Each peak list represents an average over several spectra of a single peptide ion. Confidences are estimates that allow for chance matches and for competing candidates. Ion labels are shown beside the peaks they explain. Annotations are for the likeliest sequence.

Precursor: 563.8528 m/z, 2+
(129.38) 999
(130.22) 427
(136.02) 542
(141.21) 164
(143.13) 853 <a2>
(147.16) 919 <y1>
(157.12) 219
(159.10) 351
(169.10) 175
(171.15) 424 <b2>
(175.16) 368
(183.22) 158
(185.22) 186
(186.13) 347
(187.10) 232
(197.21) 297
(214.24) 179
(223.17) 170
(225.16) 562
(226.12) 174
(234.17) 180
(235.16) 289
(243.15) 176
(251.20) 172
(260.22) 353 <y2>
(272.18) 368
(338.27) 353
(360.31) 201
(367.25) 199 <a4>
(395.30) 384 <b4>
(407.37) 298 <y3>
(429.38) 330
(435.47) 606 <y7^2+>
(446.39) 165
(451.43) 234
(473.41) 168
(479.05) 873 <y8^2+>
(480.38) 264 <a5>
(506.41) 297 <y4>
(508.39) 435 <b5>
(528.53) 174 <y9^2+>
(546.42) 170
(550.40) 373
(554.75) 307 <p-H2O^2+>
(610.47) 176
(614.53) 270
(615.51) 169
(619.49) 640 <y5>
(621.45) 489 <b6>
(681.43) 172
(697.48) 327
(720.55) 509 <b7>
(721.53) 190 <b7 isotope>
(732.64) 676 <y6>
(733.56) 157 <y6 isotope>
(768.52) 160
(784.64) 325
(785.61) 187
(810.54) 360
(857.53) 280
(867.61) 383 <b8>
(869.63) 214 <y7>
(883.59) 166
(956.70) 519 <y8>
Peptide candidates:
1. AVSHILVFLK, confident, 99%
Modifications: none | Formula: C55H91N13O12 | Theoretical neutral mass: 1125.6910 Da | Matched intensity: 47% | Stretches of unproven order: none

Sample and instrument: The sample comes from Zea mays. Fragmentation was carried out by HCD. Fragment m/z values are accurate only to about 0.5.